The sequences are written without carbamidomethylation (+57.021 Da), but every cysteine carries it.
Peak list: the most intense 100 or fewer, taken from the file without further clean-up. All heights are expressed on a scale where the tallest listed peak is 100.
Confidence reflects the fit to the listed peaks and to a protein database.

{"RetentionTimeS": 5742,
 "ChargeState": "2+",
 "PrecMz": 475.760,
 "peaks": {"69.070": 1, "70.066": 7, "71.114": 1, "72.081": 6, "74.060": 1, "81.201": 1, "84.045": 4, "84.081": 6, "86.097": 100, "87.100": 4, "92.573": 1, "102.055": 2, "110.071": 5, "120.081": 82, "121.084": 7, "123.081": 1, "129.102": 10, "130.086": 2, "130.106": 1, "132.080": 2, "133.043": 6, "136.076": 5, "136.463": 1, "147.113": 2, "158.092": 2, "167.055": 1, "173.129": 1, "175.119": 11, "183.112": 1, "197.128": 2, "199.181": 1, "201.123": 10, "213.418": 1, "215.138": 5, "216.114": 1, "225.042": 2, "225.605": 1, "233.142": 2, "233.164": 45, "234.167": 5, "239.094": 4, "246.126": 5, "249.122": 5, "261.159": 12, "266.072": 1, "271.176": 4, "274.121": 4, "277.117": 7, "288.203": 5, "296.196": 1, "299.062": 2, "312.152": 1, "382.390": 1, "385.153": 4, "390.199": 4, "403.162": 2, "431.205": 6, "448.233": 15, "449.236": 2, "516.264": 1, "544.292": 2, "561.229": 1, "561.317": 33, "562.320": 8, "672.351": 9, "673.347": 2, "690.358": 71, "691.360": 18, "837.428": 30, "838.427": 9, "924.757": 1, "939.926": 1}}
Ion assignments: L/I immonium at 86.097, F immonium at 120.081, y5 at 690.358, a2 at 233.164, y4 at 561.317, y6 at 837.428, y5 isotope at 691.360, y3 at 448.233, b2 at 261.159, y1 at 175.119, y6 isotope at 838.427, y5-18 at 672.351, y4 isotope at 562.320, int. FE at 277.117, F immonium isotope at 121.084, y3-17 at 431.205, C(cam) immonium at 133.043, y2 at 288.203, a2 isotope at 234.167, int. FE-28 at 249.122, int. IC-28 at 246.126, int. IC at 274.121, L/I immonium isotope at 87.100, int. EIC-18 at 385.153, b3 at 390.199, E-18 immonium at 84.045, y2-17 at 271.176, y3 isotope at 449.236, y1-17 at 158.092, y4-17 at 544.292, E immonium at 102.055, int. EIC at 403.162
Ranking:
1. LFEICLR - 99%
Monoisotopic mass: 949.5055 Da
Share of listed intensity explained: 84%
Protein match: Glycogen [starch] synthase (MEDL_19582, A0A8S3RBC4)
Protein positions: 375-381
Organism: Mytilus edulis
Measured neutral mass: 949.505 Da
Residues whose order the peaks leave open: none

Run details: The sample was sourced from Mytilus edulis. Conditions of this sample: material: digestive gland mitochondria; extract: phosphoprotein enrichment; treatment: hypoxia-reoxygenation (10 min anoxia, 15 min reoxygenation). The proteins had been digested by trypsin. Spectra were acquired on Q Exactive.